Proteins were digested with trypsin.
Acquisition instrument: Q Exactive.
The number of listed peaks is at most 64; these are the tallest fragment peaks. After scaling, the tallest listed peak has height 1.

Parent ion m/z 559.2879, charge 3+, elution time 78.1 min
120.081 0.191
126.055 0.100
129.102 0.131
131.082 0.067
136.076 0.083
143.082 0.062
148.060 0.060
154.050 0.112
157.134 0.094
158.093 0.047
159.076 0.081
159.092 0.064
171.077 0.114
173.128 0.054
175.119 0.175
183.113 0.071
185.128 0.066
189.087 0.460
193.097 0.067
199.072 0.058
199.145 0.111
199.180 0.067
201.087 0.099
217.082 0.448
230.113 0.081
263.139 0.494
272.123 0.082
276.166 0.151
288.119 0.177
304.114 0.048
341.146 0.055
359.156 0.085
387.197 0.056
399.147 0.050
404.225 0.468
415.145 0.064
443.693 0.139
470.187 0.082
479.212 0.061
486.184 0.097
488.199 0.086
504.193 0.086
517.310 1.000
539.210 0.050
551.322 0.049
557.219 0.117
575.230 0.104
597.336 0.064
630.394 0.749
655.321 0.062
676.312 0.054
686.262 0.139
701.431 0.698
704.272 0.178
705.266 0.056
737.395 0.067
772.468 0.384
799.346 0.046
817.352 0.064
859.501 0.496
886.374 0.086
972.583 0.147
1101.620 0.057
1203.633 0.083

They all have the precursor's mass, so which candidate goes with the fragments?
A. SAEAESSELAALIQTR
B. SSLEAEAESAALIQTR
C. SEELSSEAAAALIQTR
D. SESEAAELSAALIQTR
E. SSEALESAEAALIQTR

SESEAAELSAALIQTR, labeled D.

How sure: very high
Matched peaks:
| m/z | ion |
|---|---|
| 175.119 | y1 |
| 276.166 | y2 |
| 404.225 | y3 |
| 517.310 | y4 |
| 630.394 | y5 |
| 701.431 | y6 |
| 772.468 | y7 |
| 859.501 | y8 |
| 972.583 | y9 |
| 1101.620 | y10 |
| 551.322 | y10++ |
| 217.082 | b2 |
| 304.114 | b3 |
| 504.193 | b5 |
| 575.230 | b6 |
| 704.272 | b7 |
| 817.352 | b8 |
| 158.093 | y1-NH3 |
| 387.197 | y3-NH3 |
| 199.072 | b2-H2O |
| 415.145 | b4-H2O |
| 486.184 | b5-H2O |
| 557.219 | b6-H2O |
| 686.262 | b7-H2O |
| 799.346 | b8-H2O |
| 886.374 | b9-H2O |
| 189.087 | a2 |
| 131.082 | internal SA-CO |
| 143.082 | internal AA |
| 157.134 | internal AL-CO |
| 159.076 | internal SA |
| 185.128 | internal AL |
| 201.087 | internal EA |
| 230.113 | internal QT |
| 272.123 | internal EAA |
| 288.119 | internal SEA |
| 359.156 | internal SEAA |